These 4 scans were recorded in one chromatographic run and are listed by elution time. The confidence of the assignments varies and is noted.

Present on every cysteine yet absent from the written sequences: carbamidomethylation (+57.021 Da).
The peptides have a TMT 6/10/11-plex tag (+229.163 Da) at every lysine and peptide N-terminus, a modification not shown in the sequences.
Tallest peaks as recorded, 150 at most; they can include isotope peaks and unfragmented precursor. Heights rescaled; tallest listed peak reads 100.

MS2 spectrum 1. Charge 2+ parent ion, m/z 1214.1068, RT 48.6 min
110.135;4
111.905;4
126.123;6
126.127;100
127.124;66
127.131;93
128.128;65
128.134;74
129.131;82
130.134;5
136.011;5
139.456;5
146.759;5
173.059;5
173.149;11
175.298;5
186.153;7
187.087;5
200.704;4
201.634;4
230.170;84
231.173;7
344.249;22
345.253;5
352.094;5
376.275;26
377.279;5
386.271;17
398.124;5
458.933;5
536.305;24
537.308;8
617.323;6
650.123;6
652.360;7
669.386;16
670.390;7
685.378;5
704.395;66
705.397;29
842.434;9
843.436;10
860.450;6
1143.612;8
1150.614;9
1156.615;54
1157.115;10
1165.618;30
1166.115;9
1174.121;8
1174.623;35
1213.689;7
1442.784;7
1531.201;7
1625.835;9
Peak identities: 126.123 = tag reporter | 126.127 = tag reporter | 127.124 = tag reporter | 127.131 = tag reporter | 128.128 = tag reporter | 128.134 = tag reporter | 129.131 = tag reporter | 130.134 = tag reporter | 230.170 = intact tag | 231.173 = intact tag isotope | 376.275 = y1 | 377.279 = y1 isotope | 386.271 = b1 | 536.305 = y2 | 537.308 = y2 isotope | 652.360 = b4-NH3 | 669.386 = b4 | 670.390 = b4 isotope | 704.395 = y4 | 705.397 = y4 isotope | 860.450 = y6-H3PO4 | 1625.835 = b14-H3PO4
Best candidate: RGPEVTSQGVQTSS(+79.97)PACK
Probability: 0.70
Could also be: RGPEVTSQGVQTS(+79.97)SPACK 0.10
Same sequence; the site is what is uncertain.

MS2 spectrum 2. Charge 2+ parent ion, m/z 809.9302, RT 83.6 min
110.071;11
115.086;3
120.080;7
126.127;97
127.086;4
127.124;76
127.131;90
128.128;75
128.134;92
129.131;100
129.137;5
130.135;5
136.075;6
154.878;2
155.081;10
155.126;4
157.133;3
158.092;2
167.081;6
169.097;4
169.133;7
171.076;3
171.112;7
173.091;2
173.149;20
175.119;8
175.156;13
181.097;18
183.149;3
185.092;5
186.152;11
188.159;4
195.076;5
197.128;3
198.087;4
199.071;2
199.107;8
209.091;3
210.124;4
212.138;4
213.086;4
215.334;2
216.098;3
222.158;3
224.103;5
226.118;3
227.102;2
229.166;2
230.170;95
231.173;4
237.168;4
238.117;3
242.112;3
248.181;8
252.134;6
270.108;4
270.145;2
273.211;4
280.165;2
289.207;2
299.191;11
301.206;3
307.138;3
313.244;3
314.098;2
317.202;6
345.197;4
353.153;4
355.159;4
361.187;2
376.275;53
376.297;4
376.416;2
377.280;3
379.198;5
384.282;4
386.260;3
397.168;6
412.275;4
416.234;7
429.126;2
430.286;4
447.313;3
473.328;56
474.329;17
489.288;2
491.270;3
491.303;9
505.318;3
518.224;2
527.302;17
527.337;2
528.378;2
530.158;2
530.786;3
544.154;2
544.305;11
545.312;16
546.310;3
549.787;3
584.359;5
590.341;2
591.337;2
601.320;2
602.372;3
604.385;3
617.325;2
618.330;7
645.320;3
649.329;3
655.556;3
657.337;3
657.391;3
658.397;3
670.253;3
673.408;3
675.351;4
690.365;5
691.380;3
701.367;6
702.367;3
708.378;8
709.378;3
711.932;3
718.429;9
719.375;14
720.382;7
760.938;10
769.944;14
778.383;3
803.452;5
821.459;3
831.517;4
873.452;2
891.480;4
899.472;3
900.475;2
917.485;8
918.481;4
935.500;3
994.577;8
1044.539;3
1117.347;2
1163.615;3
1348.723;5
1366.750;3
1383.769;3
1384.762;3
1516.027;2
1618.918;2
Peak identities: 126.127 = tag reporter | 127.124 = tag reporter | 127.131 = tag reporter | 128.128 = tag reporter | 128.134 = tag reporter | 129.131 = tag reporter | 129.137 = tag reporter | 130.135 = tag reporter | 136.075 = immonium Y | 230.170 = intact tag | 231.173 = intact tag isotope | 376.275 = y1 | 377.280 = y1 isotope | 397.168 = b1 | 412.275 = b2-H3PO4 | 491.303 = y2 | 527.302 = b3-H3PO4 | 604.385 = y3 | 690.365 = b4-H3PO4 | 718.429 = y4 | 760.938 = parent-H3PO4++ | 803.452 = b5-H3PO4 | 831.517 = y5 | 917.485 = b6-H3PO4 | 918.481 = b6-H3PO4 isotope | 994.577 = y6
Best candidate: S(+79.97)LDYLNLDK
Probability: 0.99
Source protein: Macrophage immunometabolism regulator (MACIR, Q96GV9); Residues: 167-175

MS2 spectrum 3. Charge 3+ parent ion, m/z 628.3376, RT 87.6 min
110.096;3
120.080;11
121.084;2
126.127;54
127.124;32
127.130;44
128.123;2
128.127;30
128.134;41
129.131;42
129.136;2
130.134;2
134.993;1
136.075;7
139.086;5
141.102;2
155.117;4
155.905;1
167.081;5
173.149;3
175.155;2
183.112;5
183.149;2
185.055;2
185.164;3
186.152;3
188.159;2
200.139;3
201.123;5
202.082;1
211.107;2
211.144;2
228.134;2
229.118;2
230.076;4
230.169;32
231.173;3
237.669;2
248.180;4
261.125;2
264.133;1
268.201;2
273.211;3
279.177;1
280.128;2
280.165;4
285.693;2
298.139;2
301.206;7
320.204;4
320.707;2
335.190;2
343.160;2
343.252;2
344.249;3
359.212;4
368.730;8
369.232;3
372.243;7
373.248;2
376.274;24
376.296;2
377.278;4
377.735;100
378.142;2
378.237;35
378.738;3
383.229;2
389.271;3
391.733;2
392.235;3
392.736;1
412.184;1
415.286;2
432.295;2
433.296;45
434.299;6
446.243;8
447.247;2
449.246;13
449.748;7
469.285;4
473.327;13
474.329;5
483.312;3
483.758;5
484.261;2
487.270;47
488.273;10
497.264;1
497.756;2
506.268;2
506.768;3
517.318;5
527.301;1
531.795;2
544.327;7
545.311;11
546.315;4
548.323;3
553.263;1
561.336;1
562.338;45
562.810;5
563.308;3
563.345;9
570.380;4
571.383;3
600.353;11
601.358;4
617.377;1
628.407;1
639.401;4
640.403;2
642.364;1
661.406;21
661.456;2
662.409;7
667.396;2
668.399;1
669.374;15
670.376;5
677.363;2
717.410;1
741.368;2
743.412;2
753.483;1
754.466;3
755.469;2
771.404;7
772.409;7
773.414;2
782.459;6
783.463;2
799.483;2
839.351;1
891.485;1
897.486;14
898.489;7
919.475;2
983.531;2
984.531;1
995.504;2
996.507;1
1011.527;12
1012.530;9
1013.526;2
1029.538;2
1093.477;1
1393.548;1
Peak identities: 126.127 = tag reporter | 127.124 = tag reporter | 127.130 = tag reporter | 128.123 = tag reporter | 128.127 = tag reporter | 128.134 = tag reporter | 129.131 = tag reporter | 129.136 = tag reporter | 130.134 = tag reporter | 200.139 = NL-CO internal | 201.123 = DI-CO internal | 202.082 = DN-CO internal | 228.134 = NL internal | 229.118 = DI internal | 230.076 = DN internal | 230.169 = intact tag | 231.173 = intact tag isotope | 273.211 = a1 | 301.206 = b1 | 343.160 = LDN internal | 344.249 = a2 | 372.243 = b2 | 373.248 = b2 isotope | 376.274 = y1 | 377.278 = y1 isotope | 415.286 = y2-H2O | 433.296 = y2 | 434.299 = y2 isotope | 487.270 = b3 | 488.273 = b3 isotope | 544.327 = y3-H2O | 545.311 = y3-NH3 | 546.315 = y3-NH3 isotope | 562.338 = y3 | 563.345 = y3 isotope | 600.353 = b4 | 601.358 = b4 isotope | 661.406 = y4 | 662.409 = y4 isotope | 669.374 = b5-H3PO4 | 670.376 = b5-H3PO4 isotope | 782.459 = b6-H3PO4 | 783.463 = b6-H3PO4 isotope | 897.486 = b7-H3PO4 | 898.489 = b7-H3PO4 isotope | 1011.527 = b8-H3PO4 | 1012.530 = b8-H3PO4 isotope | 1013.526 = b8-H3PO4 2nd isotope
Best candidate: AADIS(+79.97)LDNLVEGK
Probability: 0.99
Source protein: TP53-binding protein 1 (TP53BP1, Q12888); Residues: 1614-1626

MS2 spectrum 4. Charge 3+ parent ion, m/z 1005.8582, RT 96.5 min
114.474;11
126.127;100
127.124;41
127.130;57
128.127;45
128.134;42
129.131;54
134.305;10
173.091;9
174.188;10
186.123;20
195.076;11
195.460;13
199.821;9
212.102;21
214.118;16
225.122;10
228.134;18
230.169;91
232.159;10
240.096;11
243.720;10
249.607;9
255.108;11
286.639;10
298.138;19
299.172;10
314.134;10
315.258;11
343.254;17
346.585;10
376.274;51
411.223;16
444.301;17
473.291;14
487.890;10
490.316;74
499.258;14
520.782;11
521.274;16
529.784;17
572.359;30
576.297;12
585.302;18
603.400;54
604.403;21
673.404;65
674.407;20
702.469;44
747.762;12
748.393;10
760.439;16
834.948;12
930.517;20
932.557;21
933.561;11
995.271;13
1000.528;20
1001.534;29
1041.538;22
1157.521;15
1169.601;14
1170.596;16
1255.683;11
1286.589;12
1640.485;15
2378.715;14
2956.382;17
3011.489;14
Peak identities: 126.127 = tag reporter | 127.124 = tag reporter | 127.130 = tag reporter | 128.127 = tag reporter | 128.134 = tag reporter | 129.131 = tag reporter | 230.169 = intact tag | 315.258 = a1 | 343.254 = b1 | 376.274 = y1 | 444.301 = b2 | 473.291 = y2-NH3 | 490.316 = y2 | 572.359 = b3 | 603.400 = y3 | 604.403 = y3 isotope | 673.404 = b4 | 674.407 = b4 isotope | 702.469 = y4 | 760.439 = b5 | 932.557 = y6 | 933.561 = y6 isotope | 1157.521 = b8
Best candidate: LTQTSS(+79.97)TEQLNVLETETEVLNK
Probability: 0.70
Could also be: LTQTSST(+79.97)EQLNVLETETEVLNK 0.25
Same sequence; the site is what is uncertain.
Source protein: WD repeat-containing protein 44 (WDR44, Q5JSH3); Residues: 157-178

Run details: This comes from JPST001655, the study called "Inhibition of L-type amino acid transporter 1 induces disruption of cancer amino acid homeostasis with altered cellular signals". The sample was sourced from Homo sapiens. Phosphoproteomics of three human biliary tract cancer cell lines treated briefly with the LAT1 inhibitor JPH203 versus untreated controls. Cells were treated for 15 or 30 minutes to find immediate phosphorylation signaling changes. Proteins were digested with trypsin. Acquisition was done on Q Exactive.